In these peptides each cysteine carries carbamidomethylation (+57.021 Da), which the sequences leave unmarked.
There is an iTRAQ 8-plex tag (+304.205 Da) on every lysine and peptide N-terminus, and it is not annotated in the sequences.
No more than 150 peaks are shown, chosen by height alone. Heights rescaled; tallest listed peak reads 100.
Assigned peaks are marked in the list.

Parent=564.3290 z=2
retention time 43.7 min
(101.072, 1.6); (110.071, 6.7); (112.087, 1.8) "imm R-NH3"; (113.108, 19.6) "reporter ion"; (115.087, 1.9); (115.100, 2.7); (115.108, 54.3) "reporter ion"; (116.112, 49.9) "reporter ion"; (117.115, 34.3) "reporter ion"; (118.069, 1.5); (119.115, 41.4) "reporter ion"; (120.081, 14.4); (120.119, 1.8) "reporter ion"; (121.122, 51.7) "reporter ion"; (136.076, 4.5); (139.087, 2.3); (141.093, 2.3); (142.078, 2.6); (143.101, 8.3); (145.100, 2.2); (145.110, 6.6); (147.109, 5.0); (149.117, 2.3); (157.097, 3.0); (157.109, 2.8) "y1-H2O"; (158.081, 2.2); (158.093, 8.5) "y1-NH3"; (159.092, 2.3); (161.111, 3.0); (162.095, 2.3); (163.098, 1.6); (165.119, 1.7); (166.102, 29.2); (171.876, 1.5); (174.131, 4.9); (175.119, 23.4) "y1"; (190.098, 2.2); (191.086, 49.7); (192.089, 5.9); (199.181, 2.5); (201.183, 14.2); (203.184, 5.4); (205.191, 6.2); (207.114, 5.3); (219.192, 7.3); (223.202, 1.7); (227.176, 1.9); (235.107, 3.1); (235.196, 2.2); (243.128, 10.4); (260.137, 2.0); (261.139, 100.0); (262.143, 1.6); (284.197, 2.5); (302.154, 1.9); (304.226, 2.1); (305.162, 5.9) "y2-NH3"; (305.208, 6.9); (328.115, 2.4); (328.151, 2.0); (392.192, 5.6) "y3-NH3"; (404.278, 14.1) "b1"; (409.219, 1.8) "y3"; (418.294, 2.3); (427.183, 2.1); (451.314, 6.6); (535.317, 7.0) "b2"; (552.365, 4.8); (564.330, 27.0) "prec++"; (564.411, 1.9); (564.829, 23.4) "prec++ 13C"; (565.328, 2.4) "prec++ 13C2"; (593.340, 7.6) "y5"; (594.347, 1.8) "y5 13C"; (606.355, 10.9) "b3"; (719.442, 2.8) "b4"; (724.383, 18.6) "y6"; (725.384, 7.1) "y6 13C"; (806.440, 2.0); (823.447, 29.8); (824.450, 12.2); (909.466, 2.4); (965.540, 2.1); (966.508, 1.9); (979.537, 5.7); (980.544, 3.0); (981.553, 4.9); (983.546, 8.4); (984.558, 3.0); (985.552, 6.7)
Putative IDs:
  VMALSFR | very likely, 90%
Mods: only the fixed ones
Formula: C44[13C]7H86N13[15N]O12S
Calculated monoisotopic mass: 1126.6476 Da
Error: -3.6 ppm
Backbone bonds with an ion: 5 of 6
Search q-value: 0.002
Source protein: GTPase activating protein (SH3 domain) binding protein 1 (A0A0D3R0V5)
Taxon: Ctenopharyngodon idella
Measured neutral mass: 1126.643 Da

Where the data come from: The digesting enzyme was trypsin. Spectrometer: Q Exactive.